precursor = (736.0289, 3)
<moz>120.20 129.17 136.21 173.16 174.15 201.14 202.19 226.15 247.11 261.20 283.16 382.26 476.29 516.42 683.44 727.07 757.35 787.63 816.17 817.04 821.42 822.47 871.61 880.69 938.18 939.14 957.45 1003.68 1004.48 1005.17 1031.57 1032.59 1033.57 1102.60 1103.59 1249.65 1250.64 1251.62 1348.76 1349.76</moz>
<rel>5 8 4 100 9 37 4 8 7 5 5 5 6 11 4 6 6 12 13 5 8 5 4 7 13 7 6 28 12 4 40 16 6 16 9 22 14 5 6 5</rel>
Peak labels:
y2: 261.20
y4: 476.29
y7: 821.42
y9: 1031.57
y9²⁺: 516.42
y10: 1102.60
y11: 1249.65
y12: 1348.76
y14²⁺: 787.63
y15²⁺: 816.17
y16²⁺: 880.69
y17²⁺: 938.18
y18²⁺: 1003.68
b2: 201.14
b9: 957.45
y1-H2O: 129.17
y16-H2O²⁺: 871.61
a2: 173.16
immonium F: 120.20
y7 M+1: 822.47
y9 M+1: 1032.59
y10 M+1: 1103.59
y11 M+1: 1250.64
y12 M+1: 1349.76
Interpretation: TVMDEGPQVFAPLSEESKNK (confidence 0.99)
PTMs: none
Elemental formula: C95H152N24O34S
Monoisotopic mass: 2205.0623 Da
Bonds covered: 12 of 19
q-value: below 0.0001
Neutral mass: 2205.065 Da
Stretches of unproven order: T1-V2, P7-Q8, P12-L13, S14-E16, S17-K18, N19-K20

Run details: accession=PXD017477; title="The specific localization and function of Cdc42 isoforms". Species sampled: Homo sapiens. The study asks whether the two splice isoforms of CDC42, the ubiquitous (CDC42u) and the brain isoform (CDC42b), bind different partners. GFP-tagged constitutively active forms of each isoform, and a GFP-only control, were expressed in HEK cells and pulled down with GFP-Trap beads. Co-precipitated proteins were identified by LC-MS/MS with 4 replicates per condition. Conditions of this sample: strain: HEK; material: cell lysate; extract: GFP-Trap immunoprecipitation, on-bead trypsin/LysC digest; time: 2 days after transfection. The proteins were cleaved with trypsin. Fragmentation by HCD; spectra measured on Orbitrap Fusion. Fragment m/z values are accurate only to about 0.5.